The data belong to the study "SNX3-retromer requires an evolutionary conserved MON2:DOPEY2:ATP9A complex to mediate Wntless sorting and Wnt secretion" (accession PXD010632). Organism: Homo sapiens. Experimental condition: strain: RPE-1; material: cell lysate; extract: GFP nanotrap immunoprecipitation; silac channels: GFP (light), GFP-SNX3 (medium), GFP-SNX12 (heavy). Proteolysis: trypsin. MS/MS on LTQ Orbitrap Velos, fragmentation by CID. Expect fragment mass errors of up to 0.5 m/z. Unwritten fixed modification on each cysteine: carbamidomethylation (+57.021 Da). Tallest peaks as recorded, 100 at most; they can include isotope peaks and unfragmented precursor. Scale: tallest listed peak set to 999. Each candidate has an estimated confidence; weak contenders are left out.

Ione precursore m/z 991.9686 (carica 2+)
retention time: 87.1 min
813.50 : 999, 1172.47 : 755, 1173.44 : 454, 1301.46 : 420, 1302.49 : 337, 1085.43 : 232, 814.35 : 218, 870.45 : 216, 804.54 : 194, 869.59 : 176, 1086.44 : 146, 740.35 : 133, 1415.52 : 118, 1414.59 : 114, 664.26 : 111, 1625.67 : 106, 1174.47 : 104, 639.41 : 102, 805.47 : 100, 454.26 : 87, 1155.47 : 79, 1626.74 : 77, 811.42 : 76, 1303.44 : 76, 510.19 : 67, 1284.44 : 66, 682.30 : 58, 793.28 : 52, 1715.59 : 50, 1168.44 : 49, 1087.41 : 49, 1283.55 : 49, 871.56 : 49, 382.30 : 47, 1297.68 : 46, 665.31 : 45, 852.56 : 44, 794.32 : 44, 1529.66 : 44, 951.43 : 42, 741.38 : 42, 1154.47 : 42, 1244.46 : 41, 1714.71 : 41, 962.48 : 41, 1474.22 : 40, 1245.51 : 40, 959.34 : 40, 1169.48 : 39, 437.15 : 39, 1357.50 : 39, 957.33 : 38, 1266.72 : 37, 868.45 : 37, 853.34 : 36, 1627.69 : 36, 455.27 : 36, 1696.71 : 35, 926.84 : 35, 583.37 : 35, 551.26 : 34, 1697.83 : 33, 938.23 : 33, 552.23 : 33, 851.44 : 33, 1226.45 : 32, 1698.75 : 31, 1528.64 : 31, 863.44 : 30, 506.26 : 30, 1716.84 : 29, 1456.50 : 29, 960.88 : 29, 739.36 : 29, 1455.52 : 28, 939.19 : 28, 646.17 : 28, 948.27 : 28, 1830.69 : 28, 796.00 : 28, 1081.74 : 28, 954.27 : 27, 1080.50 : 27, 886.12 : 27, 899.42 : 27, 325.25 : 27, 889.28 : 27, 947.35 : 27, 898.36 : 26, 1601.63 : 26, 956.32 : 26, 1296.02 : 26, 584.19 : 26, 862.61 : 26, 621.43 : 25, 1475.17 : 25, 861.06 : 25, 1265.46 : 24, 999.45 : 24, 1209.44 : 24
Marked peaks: [(382.30, "y3"), (510.19, "y4"), (639.41, "y5"), (740.35, "y6"), (1085.43, "y9"), (1172.47, "y10"), (1301.46, "y11"), (1414.59, "y12"), (1528.64, "y13"), (1625.67, "y14"), (813.50, "y14++"), (682.30, "b6"), (811.42, "b7"), (898.36, "b8"), (1601.63, "b14"), (1714.71, "b15"), (851.44, "y7-H2O"), (1154.47, "y10-H2O"), (1155.47, "y10-NH3"), (1283.55, "y11-H2O"), (804.54, "y14-H2O++"), (437.15, "b4-H2O"), (551.26, "b5-H2O"), (664.26, "b6-H2O"), (793.28, "b7-H2O"), (1226.45, "b11-NH3"), (1455.52, "b13-H2O"), (1456.50, "b13-NH3"), (1696.71, "b15-H2O"), (869.59, "y15++ or y7"), (741.38, "y6 isotope"), (1086.44, "y9 isotope"), (1173.44, "y10 isotope"), (1302.49, "y11 isotope"), (1415.52, "y12 isotope"), (1626.74, "y14 isotope"), (1697.83, "b15-H2O isotope"), (1715.59, "b15 isotope")]
Sequence: EDLPNLESSEETEQINK[Label:13C(6)15N(2)] [very high]
Mods: a heavy SILAC label on K17
Formula: C75[13C]6H131N19[15N]2O36
Precursor error: +1.0 ppm
Share of listed intensity explained: 67%
Backbone bonds with an ion: 11 of 16
From protein: Vacuolar protein sorting-associated protein 35 (VPS35, Q96QK1)
Species: Homo sapiens
Stretches of unproven order: E1-L3, S9-E11, N16-K17